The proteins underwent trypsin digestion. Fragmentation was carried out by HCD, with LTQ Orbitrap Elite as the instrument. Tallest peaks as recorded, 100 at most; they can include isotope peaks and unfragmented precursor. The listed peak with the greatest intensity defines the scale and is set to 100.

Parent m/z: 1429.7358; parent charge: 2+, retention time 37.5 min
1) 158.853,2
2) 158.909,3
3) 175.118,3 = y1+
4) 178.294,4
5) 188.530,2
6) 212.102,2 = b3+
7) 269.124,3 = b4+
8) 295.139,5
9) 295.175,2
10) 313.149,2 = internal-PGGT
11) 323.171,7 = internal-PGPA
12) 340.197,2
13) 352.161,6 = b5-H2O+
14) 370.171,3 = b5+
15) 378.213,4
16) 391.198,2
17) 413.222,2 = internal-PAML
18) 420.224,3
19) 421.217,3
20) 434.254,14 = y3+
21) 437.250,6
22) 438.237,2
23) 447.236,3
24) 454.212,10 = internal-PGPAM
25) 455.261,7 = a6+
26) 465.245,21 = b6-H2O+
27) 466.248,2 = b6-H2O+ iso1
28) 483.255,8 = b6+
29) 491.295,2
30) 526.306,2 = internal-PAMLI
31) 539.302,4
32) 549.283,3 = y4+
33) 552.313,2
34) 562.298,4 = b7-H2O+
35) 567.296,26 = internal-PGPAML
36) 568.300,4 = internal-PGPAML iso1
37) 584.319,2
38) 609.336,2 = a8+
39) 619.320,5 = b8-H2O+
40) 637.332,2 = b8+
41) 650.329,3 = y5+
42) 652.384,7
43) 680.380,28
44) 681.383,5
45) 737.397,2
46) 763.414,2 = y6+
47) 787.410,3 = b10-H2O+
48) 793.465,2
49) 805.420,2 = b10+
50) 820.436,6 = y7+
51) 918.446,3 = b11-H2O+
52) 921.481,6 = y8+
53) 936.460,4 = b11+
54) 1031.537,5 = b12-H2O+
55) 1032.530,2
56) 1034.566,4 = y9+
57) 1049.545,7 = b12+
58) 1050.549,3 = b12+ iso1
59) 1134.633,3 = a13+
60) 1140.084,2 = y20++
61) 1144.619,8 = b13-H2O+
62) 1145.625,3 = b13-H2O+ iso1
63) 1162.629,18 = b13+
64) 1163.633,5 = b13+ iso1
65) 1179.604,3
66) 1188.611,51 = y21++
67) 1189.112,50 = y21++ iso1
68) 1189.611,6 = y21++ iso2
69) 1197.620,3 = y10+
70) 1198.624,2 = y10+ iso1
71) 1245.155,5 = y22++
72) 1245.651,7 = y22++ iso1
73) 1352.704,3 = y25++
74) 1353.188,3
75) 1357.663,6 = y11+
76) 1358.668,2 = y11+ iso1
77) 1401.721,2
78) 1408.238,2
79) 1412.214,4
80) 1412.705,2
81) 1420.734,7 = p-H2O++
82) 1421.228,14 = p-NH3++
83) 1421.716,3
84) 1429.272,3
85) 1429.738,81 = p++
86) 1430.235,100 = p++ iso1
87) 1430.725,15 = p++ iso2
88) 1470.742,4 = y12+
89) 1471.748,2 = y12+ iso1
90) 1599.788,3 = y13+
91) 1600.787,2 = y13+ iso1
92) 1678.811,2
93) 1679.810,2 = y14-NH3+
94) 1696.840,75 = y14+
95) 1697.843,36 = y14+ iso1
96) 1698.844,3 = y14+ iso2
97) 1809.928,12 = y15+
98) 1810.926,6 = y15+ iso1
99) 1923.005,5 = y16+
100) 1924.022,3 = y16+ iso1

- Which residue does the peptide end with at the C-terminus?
  R, arginine.

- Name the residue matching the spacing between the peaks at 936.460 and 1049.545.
  The difference is 113.085, which corresponds to leucine or isoleucine (L/I), residue mass 113.084.

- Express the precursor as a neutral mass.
  In daltons, 2857.457, from (m/z − 1.00728) × 2.

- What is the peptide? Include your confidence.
  1. GPGGTLPGPAMLIPELC[Carbamidomethyl]YLTGLTDKMR (prob. 99%)

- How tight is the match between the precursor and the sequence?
  Calc. m/z 1429.7343, error +1.1 ppm.

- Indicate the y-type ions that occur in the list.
  y1, y3, y4, y5, y6, y7, y8, y9, y10, y11, y12, y13, y14, y15, y16, y20, y21, y22 and y25.

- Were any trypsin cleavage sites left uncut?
  1 in total, after K25.